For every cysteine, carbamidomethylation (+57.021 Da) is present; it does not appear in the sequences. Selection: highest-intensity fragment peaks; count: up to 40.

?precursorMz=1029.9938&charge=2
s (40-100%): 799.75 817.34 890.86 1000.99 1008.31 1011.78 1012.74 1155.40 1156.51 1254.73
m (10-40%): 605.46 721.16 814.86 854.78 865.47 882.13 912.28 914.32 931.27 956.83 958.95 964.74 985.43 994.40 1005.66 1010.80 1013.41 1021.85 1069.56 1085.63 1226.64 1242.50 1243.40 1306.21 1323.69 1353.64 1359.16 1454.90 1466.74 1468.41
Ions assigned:
605.46 y5+
817.34 y7+
931.27 y8+
1155.40 y10+
1254.73 y11+
1353.64 y12+
1466.74 y13+
994.40 y18++
1242.50 b12+
1454.90 b14+
1243.40 b12+ iso1
Likeliest peptide: ASGDYVIVVSHNPDNNTTR (strong)
Molecular formula: C86H135N27O32 | Monoisotopic mass: 2057.9766 Da | Mass error: -1.7 ppm | Intensity explained: 26% | Bond coverage: 8 of 18 | Organism: Ceratopteris richardii

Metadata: Biological source: Ceratopteris richardii. Sample conditions: run type: fraction series; material: frond extract; extract: native extract, size exclusion chromatography. Proteins were digested with trypsin. Recorded on Orbitrap Fusion. Fragment m/z values are accurate only to about 0.5.